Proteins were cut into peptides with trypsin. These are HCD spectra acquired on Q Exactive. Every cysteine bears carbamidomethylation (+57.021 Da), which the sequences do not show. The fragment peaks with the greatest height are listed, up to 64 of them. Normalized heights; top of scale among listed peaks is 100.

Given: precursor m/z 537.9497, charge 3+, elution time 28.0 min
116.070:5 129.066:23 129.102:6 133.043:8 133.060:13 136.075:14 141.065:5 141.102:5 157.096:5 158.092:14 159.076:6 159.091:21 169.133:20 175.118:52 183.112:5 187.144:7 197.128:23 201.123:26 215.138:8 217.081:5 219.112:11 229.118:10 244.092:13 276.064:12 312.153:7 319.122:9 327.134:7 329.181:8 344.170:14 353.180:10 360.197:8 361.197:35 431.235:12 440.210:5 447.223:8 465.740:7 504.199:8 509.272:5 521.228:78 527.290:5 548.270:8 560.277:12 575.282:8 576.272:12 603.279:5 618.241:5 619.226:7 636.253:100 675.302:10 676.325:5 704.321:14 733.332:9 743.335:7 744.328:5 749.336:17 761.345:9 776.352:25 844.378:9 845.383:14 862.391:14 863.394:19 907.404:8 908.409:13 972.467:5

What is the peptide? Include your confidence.
* ELQVGIPVTDEAGQR (0.99)

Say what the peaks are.
175.118,y_1
776.352,y_7
158.092,y_1-NH3
431.235,y_4
560.277,y_5
675.302,y_6
353.180,b_3-H2O
215.138,a_2
360.197,y_3
972.467,y_9
509.272,b_5-H2O

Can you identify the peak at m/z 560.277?
m/z 560.277 is assigned as y_5, that is, the last 5 residues (EAGQR), charge 1+.